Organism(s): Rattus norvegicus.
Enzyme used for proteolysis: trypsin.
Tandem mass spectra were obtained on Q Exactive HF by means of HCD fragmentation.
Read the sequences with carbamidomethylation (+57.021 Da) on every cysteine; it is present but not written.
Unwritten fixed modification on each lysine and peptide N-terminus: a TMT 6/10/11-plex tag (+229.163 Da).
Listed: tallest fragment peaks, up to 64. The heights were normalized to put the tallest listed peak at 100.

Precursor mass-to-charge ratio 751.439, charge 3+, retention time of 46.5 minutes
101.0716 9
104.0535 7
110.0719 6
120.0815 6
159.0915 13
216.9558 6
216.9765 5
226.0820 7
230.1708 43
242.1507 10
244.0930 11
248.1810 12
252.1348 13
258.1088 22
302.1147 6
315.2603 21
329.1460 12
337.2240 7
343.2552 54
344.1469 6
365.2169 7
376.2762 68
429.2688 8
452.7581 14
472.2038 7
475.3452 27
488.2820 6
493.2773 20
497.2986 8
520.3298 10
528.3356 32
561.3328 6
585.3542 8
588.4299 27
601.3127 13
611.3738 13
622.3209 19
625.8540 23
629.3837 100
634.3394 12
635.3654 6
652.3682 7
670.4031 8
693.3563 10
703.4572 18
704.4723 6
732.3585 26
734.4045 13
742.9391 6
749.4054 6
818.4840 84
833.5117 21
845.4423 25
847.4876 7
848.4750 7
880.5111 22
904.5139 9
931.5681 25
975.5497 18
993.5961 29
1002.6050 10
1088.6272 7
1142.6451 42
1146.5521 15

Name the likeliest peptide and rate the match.
QAVTPPGLQEAIN[+0.9840]DLVK (confidence 99%)

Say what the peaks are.
101.0716,Imm-Q
230.1708,whole tag
242.1507,internal-LQ
252.1348,internal-PPG
258.1088,internal-QE
329.1460,internal-QEA
344.1469,internal-IN[+0.9840]D
365.2169,internal-PPGL
376.2762,y1
429.2688,b2
475.3452,y2
493.2773,internal-PPGLQ
528.3356,b3
588.4299,y3
611.3738,b4-18
622.3209,internal-PPGLQE
629.3837,b4
703.4572,y4
818.4840,y5
880.5111,b7
931.5681,y6
993.5961,b8
1002.6050,y7